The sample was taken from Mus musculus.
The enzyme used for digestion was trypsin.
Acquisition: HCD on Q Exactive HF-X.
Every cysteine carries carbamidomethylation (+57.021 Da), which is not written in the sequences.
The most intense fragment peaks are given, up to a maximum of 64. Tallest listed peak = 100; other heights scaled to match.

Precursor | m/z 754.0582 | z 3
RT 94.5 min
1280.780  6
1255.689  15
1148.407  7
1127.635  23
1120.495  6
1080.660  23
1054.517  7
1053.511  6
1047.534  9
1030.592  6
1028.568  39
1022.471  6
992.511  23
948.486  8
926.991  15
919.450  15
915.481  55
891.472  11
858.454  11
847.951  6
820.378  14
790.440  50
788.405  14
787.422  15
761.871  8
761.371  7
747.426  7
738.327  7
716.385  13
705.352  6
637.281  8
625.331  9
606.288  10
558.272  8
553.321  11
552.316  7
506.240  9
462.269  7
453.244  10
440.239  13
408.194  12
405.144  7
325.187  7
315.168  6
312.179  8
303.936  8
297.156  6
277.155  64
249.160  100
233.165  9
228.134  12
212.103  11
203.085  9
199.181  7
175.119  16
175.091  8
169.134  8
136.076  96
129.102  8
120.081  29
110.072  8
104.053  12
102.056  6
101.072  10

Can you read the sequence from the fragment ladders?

Precursor neutral mass is 2259.153 Da (m/z 754.0582, charge state 3+).

y ladder, read from the C-terminal end, beginning with water plus a proton (19.018):
y1 175.119: +156.101 = R
y2 312.179: +137.060 = H
y3 440.239: +128.060 = Q
y4 553.321: +113.082 = L/I
y5 716.385: +163.064 = Y
y6 787.422: +71.037 = A
y7 858.454: +71.032 = A
y8 915.481: +57.027 = G
y9 1028.568: +113.087 = L/I
y10 1127.635: +99.067 = V
y11 1255.689: +128.054 = Q
End of the y ladder to MH+: 1004.47 = a gap (residues unknown)

b ladder, starting at 1.007 for a proton, read from the N-terminus:
b2 277.155: +276.148 = a mass that would fit L/I + Y
b3 408.194: +131.039 = M

Joining the ladders at b 408.194 and y 1255.689: 597.28 = a gap (residues unknown)

So far the sequence reads (276.148 Da)M(597.28 Da)QVLGAAYLQHR, with masses in place of the unread parts. Any L could be I.

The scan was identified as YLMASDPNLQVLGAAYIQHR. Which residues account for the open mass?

276.148 = YL (calculated 276.147)
597.28 = ASDPNL (calculated 597.276)
The whole peptide comes to 2259.147 Da, against 2259.153 measured.

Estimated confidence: confident
Annotation:
y1	175.119
y2	312.179
y3	440.239
y4	553.321
y5	716.385
y6	787.422
y7	858.454
y8	915.481
y9	1028.568
y10	1127.635
y11	1255.689
y14 2+	790.440
y15 2+	847.951
y16 2+	891.472
y17 2+	926.991
y18 2+	992.511
b2	277.155
b3	408.194
a2	249.160
MA-CO internal	175.091
MA internal	203.085
PN internal	212.103
NL internal	228.134
PNL internal	325.187
MASD internal	405.144
PNLQ internal	453.244
PNLQV internal	552.316
imm Q	101.072
imm M	104.053
imm H	110.072
imm Y	136.076